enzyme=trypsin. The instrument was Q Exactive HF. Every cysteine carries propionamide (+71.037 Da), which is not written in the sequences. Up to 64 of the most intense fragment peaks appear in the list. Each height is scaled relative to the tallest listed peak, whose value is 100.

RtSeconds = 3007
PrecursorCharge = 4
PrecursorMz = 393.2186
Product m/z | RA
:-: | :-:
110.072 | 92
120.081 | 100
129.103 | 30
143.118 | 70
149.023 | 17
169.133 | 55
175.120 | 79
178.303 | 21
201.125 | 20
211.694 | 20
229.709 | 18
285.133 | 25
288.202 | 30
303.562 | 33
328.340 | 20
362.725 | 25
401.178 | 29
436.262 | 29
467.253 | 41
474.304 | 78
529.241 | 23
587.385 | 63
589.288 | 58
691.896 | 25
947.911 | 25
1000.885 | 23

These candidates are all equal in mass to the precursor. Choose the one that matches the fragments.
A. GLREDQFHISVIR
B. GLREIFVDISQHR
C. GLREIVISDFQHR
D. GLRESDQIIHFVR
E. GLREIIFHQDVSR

A, which is GLREDQFHISVIR. Compare the matched b and y ions: 7 for A, 2 for B, 2 for C, 2 for D and 2 for E.

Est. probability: 99%
Peak labels: 110.072 (immonium H), 120.081 (immonium F), 143.118 (a2), 175.120 (y1), 201.125 (int(IS)), 285.133 (int(FH)), 288.202 (y2), 362.725 (y6 2+), 401.178 (int(RED)), 436.262 (y7 2+), 467.253 (y11 3+), 474.304 (y4), 529.241 (int(REDQ)), 587.385 (y5)